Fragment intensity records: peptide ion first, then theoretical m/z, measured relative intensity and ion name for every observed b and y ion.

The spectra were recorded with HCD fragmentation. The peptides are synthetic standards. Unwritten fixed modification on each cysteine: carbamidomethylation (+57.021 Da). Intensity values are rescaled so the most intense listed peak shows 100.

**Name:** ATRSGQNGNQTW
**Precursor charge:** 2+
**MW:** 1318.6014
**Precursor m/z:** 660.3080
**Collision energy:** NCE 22
| mz | Relative | Ion |
| ---: | ---: | ---: |
| 173.092 | 1 | b2 |
| 205.097 | 26 | y1 |
| 306.145 | 48 | y2 |
| 329.193 | 9 | b3 |
| 434.203 | 7 | y3 |
| 443.710 | 4 | b9^2 |
| 473.247 | 3 | b5 |
| 507.739 | 24 | b10^2 |
| 548.246 | 2 | y4 |
| 558.263 | 100 | b11^2 |
| 574.266 | 2 | y10^2 |
| 601.305 | 13 | b6 |
| 605.268 | 3 | y5 |
| 624.789 | 3 | y11^2 |
| 715.348 | 12 | b7 |
| 719.311 | 6 | y6 |
| 772.370 | 6 | b8 |
| 886.413 | 19 | b9 |
| 904.391 | 2 | y8 |
| 991.423 | 5 | y9 |
| 1014.471 | 49 | b10 |
| 1115.519 | 30 | b11 |
| 1147.524 | 2 | y10 |

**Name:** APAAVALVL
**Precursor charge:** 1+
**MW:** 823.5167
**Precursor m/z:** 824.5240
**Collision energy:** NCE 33
| mz | Relative | Ion |
| ---: | ---: | ---: |
| 169.097 | 21 | b2 |
| 231.170 | 6 | y2 |
| 240.134 | 74 | b3 |
| 311.171 | 70 | b4 |
| 410.240 | 100 | b5 |
| 481.277 | 89 | b6 |
| 594.361 | 50 | b7 |
| 693.429 | 7 | b8 |

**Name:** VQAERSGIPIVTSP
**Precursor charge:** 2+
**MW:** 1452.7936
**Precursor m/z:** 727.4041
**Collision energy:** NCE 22
| mz | Relative | Ion |
| ---: | ---: | ---: |
| 116.071 | 54 | y1 |
| 203.103 | 76 | y2 |
| 228.134 | 14 | b2 |
| 299.171 | 2 | b3 |
| 304.150 | 41 | y3 |
| 403.219 | 17 | y4 |
| 469.756 | 15 | b9^2 |
| 526.298 | 44 | b10^2 |
| 575.833 | 75 | b11^2 |
| 584.315 | 2 | b5 |
| 613.356 | 80 | y6 |
| 613.841 | 5 | y12^2 |
| 626.356 | 64 | b12^2 |
| 669.872 | 49 | b13^2 |
| 671.347 | 2 | b6 |
| 841.453 | 100 | b8 |
| 1051.589 | 29 | b10 |
| 1150.658 | 47 | b11 |
| 1226.674 | 5 | y12 |
| 1251.706 | 25 | b12 |
| 1338.738 | 14 | b13 |

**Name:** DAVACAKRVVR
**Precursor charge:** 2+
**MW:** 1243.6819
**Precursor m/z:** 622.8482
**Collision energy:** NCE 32
| mz | Relative | Ion |
| ---: | ---: | ---: |
| 175.119 | 41 | y1 |
| 187.071 | 12 | b2 |
| 274.187 | 3 | y2 |
| 286.140 | 16 | b3 |
| 357.177 | 6 | b4 |
| 373.256 | 4 | y3 |
| 444.763 | 3 | y7^2 |
| 480.282 | 5 | y8^2 |
| 529.816 | 7 | y9^2 |
| 565.335 | 100 | y10^2 |
| 888.520 | 3 | y7 |
| 971.509 | 3 | b9 |
| 1070.578 | 15 | b10 |

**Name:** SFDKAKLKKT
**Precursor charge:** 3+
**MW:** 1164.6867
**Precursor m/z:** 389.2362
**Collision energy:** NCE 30
| mz | Relative | Ion |
| ---: | ---: | ---: |
| 120.066 | 31 | y1 |
| 235.108 | 21 | b2 |
| 245.173 | 6 | y4^2 |
| 248.160 | 22 | y2 |
| 344.739 | 5 | y6^2 |
| 350.135 | 4 | b3 |
| 376.255 | 14 | y3 |
| 408.787 | 35 | y7^2 |
| 459.774 | 7 | b8^2 |
| 466.300 | 100 | y8^2 |
| 489.340 | 12 | y4 |
| 523.821 | 11 | b9^2 |
| 539.835 | 64 | y9^2 |
| 549.267 | 6 | b5 |
| 617.434 | 8 | y5 |
| 677.362 | 4 | b6 |
| 688.472 | 26 | y6 |
| 918.541 | 4 | b8 |

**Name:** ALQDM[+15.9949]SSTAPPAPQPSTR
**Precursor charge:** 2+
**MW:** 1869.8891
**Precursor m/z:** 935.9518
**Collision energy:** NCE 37
| mz | Relative | Ion |
| ---: | ---: | ---: |
| 175.119 | 4 | y1 |
| 185.128 | 3 | b2 |
| 276.167 | 1 | y2 |
| 313.187 | 2 | b3 |
| 363.199 | 2 | y3 |
| 428.214 | 4 | b4 |
| 460.251 | 19 | y4 |
| 475.756 | 5 | y9^2 |
| 575.249 | 2 | b5 |
| 662.281 | 2 | b6 |
| 685.363 | 29 | y6 |
| 756.400 | 4 | y7 |
| 853.453 | 13 | y8 |
| 950.505 | 100 | y9 |
| 1021.543 | 16 | y10 |
| 1122.590 | 9 | y11 |
| 1209.622 | 8 | y12 |
| 1296.654 | 8 | y13 |

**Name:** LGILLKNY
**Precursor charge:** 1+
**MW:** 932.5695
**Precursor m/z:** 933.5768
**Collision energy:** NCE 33
| mz | Relative | Ion |
| ---: | ---: | ---: |
| 171.113 | 4 | b2 |
| 284.197 | 100 | b3 |
| 296.124 | 12 | y2 |
| 397.281 | 79 | b4 |
| 424.219 | 47 | y3 |
| 510.365 | 19 | b5 |
| 537.303 | 16 | y4 |
| 638.460 | 6 | b6 |
| 650.387 | 7 | y5 |
| 752.503 | 19 | b7 |

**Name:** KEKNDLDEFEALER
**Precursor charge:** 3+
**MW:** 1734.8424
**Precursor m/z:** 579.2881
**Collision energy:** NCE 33
| mz | Relative | Ion |
| ---: | ---: | ---: |
| 175.119 | 54 | y1 |
| 209.126 | 2 | y3^2 |
| 304.162 | 22 | y2 |
| 308.158 | 11 | b5^2 |
| 364.701 | 5 | b6^2 |
| 382.701 | 5 | y6^2 |
| 386.240 | 4 | b3 |
| 417.246 | 32 | y3 |
| 422.214 | 20 | b7^2 |
| 486.735 | 9 | b8^2 |
| 488.283 | 100 | y4 |
| 500.283 | 1 | b4 |
| 560.269 | 4 | b9^2 |
| 615.310 | 15 | b5 |
| 617.325 | 84 | y5 |
| 624.791 | 2 | b10^2 |
| 660.309 | 2 | b11^2 |
| 728.394 | 9 | b6 |
| 739.860 | 1 | y12^2 |
| 764.394 | 41 | y6 |
| 843.421 | 9 | b7 |
| 893.436 | 14 | y7 |
| 972.463 | 10 | b8 |
| 1008.463 | 14 | y8 |
| 1119.532 | 2 | b9 |
| 1121.547 | 1 | y9 |

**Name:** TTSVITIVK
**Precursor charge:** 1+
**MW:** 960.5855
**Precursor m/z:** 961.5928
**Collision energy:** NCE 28
| mz | Relative | Ion |
| ---: | ---: | ---: |
| 147.113 | 10 | y1 |
| 246.181 | 20 | y2 |
| 290.135 | 10 | b3 |
| 359.265 | 28 | y3 |
| 389.203 | 57 | b4 |
| 460.313 | 100 | y4 |
| 502.287 | 43 | b5 |
| 573.397 | 48 | y5 |
| 603.335 | 57 | b6 |
| 672.465 | 12 | y6 |
| 716.419 | 20 | b7 |
| 815.487 | 25 | b8 |